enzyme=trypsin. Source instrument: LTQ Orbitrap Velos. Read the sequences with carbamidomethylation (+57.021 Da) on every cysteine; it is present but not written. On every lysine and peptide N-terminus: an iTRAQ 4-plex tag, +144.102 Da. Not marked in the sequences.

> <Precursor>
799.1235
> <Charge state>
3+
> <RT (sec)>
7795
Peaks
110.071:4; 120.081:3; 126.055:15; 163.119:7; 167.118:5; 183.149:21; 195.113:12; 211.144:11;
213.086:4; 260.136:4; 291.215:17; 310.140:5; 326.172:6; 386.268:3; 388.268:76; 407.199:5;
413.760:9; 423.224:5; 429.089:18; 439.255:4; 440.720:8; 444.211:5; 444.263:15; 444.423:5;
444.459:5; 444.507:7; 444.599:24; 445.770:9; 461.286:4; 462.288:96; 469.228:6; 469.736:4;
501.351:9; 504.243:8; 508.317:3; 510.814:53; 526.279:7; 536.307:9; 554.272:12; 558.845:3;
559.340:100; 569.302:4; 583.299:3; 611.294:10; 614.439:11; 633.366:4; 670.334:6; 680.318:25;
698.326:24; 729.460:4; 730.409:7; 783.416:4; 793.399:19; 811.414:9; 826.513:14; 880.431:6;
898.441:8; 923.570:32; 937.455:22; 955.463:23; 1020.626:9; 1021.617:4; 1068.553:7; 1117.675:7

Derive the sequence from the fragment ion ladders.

Precursor: m/z 799.1235; charge: 3+; neutral mass: 2394.349 Da.

In the y series, reading runs from the C-terminus and begins at water plus a proton (19.018):
y1 291.215: +272.197 = K(+144.10)
y2 388.268: +97.053 = P
y3 501.351: +113.083 = L/I
y4 614.439: +113.088 = L/I
y5 729.460: +115.021 = D
y6 826.513: +97.053 = P
y7 923.570: +97.057 = P
y8 1020.626: +97.056 = P
y9 1117.675: +97.049 = P
Delta mass, final y ion to intact peptide (MH+): 1277.68 = an open gap

b series, N-terminal residue first, counted from a proton (1.007):
b1 260.136: +259.129 = D with the terminal +144.10
b3 554.272: +294.136 = a mass that would fit F + F
b4 611.294: +57.022 = G
b5 698.326: +87.032 = S
b6 811.414: +113.088 = L/I
b7 898.441: +87.027 = S
b8 955.463: +57.022 = G
b9 1068.553: +113.090 = L/I

From b 1068.553, y 1117.675 and the neutral mass: 210.14 = a gap that could be L/I + P

Sequence with mass gaps: D[294.136 Da]GSLSGL[210.14 Da]PPPPDLLPK. Any L could be I.

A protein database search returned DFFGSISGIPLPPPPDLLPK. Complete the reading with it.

Gap 294.136 -> FF (294.137)
Gap 210.14 -> PL (210.137)
Total: 2394.344 Da calculated, 2394.349 Da from the precursor.

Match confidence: 99%
Annotation: 120.081 imm(F), 167.118 int(PP-CO), 183.149 int(IP-CO), 195.113 int(PP), 211.144 int(IP), 213.086 int(PD), 260.136 b1, 291.215 y1, 310.140 int(PPD), 326.172 int(PDL), 388.268 y2, 407.199 int(PPPD), 413.760 y6²⁺, 423.224 int(PPDL), 439.255 int(PDLL), 462.288 y7²⁺, 501.351 y3, 504.243 int(PPPPD), 510.814 y8²⁺, 526.279 a3, 536.307 int(PPDLL), 554.272 b3, 559.340 y9²⁺, 583.299 a4, 611.294 b4, 614.439 y4, 633.366 int(PPPDLL), 670.334 a5, 680.318 b5-H2O, 698.326 b5, 729.460 y5, 783.416 a6, 793.399 b6-H2O, 811.414 b6, 826.513 y6, 880.431 b7-H2O, 898.441 b7, 923.570 y7, 937.455 b8-H2O, 955.463 b8, 1020.626 y8, 1021.617 y8 13C, 1068.553 b9, 1117.675 y9